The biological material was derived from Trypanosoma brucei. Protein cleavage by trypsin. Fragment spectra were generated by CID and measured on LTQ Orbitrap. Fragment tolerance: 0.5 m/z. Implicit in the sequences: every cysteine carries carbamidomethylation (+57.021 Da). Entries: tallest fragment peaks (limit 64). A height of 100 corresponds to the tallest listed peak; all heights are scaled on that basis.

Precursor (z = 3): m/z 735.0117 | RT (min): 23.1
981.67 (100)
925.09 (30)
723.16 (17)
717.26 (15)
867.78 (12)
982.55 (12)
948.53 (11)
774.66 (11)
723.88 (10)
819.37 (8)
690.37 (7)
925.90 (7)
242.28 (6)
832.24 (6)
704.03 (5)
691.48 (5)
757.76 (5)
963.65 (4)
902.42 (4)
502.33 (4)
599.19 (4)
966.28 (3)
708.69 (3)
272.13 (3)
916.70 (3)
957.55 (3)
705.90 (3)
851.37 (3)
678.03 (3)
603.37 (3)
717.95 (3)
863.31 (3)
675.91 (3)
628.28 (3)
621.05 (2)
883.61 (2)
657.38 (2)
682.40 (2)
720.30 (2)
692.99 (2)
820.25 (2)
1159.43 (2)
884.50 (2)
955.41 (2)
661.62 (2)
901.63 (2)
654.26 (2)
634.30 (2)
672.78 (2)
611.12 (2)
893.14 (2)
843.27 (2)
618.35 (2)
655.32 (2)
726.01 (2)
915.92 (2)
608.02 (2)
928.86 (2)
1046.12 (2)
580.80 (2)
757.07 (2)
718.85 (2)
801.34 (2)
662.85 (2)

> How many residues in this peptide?
Peptide length = 19 residues.

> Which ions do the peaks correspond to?
272.13 y2, 502.33 y4, 603.37 y5, 690.37 y6, 819.37 y7, 948.53 y8, 774.66 y13^2+, 867.78 y15^2+, 925.09 y16^2+, 981.67 y17^2+, 242.28 b2, 883.61 b8, 692.99 b12^2+, 851.37 b15^2+, 820.25 y7 iso1

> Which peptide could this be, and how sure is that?
LQIDADARNEEEESTTEPR 99%

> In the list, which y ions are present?
y2, y4, y5, y6, y7, y8, y13, y15, y16 and y17.

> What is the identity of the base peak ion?
The m/z 981.67 peak is y17^2+, meaning the last 17 residues (IDADARNEEEESTTEPR), charge 2+.